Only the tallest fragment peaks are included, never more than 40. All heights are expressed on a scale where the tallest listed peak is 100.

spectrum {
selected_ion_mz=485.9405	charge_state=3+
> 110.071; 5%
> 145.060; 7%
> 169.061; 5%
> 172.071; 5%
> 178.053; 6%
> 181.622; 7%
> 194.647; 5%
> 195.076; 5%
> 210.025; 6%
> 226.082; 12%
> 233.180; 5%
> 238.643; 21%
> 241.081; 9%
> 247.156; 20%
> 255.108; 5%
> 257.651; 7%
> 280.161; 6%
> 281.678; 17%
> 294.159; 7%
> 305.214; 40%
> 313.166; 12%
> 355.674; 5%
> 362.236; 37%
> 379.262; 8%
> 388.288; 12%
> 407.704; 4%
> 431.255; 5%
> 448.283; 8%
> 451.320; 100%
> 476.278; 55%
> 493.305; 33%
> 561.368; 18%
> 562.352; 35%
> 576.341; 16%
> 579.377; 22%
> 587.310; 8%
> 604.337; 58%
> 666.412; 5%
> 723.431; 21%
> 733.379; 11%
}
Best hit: (+304.21)-GNQEGSQK(+304.21) - 0.99
Molecular formula: C48[13C]14H104N14[15N]4O21
Backbone bonds with an ion: 7 of 7
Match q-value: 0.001
From protein: Filaggrin-2 (FLG2, Q5D862)
Location: 172-179
Measured neutral mass: 1454.800 Da
Peak annotations:
internal-GS: 145.060
y(2)-NH3++: 281.678
cleaved tag: 305.214
b(1): 362.236
a(2): 448.283
y(1): 451.320
b(2): 476.278
y(2)-H2O: 561.368
y(2)-NH3: 562.352
a(3): 576.341
y(2): 579.377
b(3)-NH3: 587.310
b(3): 604.337
y(3): 666.412
y(4): 723.431
b(4): 733.379

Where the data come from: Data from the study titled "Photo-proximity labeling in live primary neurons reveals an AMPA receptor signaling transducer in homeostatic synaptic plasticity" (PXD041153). The sample comes from Rattus norvegicus. The sample: material: primary neurons. Enzyme: trypsin. MS instrument: Orbitrap Exploris 480. Note that fragments of known charge are reported as if singly charged.